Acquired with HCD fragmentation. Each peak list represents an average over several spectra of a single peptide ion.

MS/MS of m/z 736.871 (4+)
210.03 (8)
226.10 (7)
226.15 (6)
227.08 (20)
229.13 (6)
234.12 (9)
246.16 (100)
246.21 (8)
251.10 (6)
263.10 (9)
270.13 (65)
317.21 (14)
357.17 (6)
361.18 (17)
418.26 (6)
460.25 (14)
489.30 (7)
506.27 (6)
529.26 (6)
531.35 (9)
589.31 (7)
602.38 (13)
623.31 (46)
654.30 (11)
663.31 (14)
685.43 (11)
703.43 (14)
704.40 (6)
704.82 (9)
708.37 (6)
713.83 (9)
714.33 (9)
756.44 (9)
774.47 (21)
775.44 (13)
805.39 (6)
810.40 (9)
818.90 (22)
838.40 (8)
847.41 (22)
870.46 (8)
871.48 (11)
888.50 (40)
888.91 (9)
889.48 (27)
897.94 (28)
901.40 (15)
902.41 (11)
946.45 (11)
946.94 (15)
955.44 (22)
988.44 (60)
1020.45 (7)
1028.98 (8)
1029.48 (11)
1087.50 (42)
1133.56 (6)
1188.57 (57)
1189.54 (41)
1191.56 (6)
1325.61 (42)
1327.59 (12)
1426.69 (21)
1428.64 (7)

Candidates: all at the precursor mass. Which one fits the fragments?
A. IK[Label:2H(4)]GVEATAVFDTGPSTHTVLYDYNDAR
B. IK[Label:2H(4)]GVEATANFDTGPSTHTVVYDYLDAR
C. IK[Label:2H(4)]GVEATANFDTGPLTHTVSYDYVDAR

C
Matched b and y ion counts: 9 for A, 14 for B and 23 for C.

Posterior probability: 0.99
Annotation: 246.16 is y2 | 988.44 is y8 | 1188.57 is y10 | 623.31 is y5 | 1325.61 is y11 | 1087.50 is y9 | 888.50 is b9 | 897.94 is y16^2 | 818.90 is y14^2 | 847.41 is y15^2 | 955.44 is y17^2 | 774.47 is b8 | 361.18 is y3 | 946.94 is y17-NH3^2 | 901.40 is y7 | 703.43 is b7 | 663.31 is y11^2 | 460.25 is y4 | 602.38 is b6 | 654.30 is y11-H2O^2 | 685.43 is b7-H2O | 946.45 is y17-H2O^2 | 1029.48 is y18^2+i | 871.48 is b9-NH3 | 902.41 is y7+i | 714.33 is y12^2+i | 713.83 is y12^2 | 704.82 is y12-H2O^2 | 810.40 is y14-NH3^2 | 756.44 is b8-H2O | 531.35 is b5 | 263.10 is internal FD | 888.91 is y16-H2O^2 | 870.46 is b17-NH3^2 | 838.40 is y15-H2O^2 | 246.21 is b2 | 1028.98 is y18^2 | 1020.45 is y18-NH3^2 | 1133.56 is b11-NH3 | 357.17 is internal GVEA | 251.10 is internal SY | 805.39 is y22^3 | 229.13 is y2-NH3 | 418.26 is internal K[Label:2H(4)]GVE